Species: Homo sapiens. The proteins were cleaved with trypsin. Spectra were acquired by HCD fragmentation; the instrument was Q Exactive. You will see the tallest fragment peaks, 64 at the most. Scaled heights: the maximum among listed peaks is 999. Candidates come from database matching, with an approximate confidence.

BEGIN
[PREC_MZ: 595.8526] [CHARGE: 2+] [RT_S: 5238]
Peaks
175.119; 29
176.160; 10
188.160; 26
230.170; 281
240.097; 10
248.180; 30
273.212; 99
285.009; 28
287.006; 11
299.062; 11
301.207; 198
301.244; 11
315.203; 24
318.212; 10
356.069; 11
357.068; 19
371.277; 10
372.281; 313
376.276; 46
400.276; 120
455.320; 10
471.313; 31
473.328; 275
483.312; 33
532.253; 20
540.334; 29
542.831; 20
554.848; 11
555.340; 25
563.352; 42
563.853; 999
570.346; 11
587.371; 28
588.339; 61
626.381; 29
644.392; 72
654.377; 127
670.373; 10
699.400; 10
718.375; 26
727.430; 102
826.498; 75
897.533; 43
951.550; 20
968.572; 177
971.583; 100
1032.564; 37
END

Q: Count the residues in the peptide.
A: 7 amino acid residues.

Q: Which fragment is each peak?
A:
m/z 376.276: y1
m/z 473.328: y2
m/z 587.371: y3
m/z 644.392: y4
m/z 301.207: b1
m/z 400.276: b2
m/z 718.375: b5
m/z 455.320: y2-H2O
m/z 570.346: y3-NH3
m/z 626.381: y4-H2O
m/z 727.430: y5-CH4SO
m/z 826.498: y6-CH4SO
m/z 483.312: b3-CH4SO
m/z 540.334: b4-CH4SO
m/z 654.377: b5-CH4SO
m/z 273.212: a1
m/z 372.281: a2
m/z 563.853: precursor-CH4SO++
m/z 230.170: whole tag

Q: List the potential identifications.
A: (+229.16)-AVM(+15.99)GNPK(+229.16) (prob. 99%)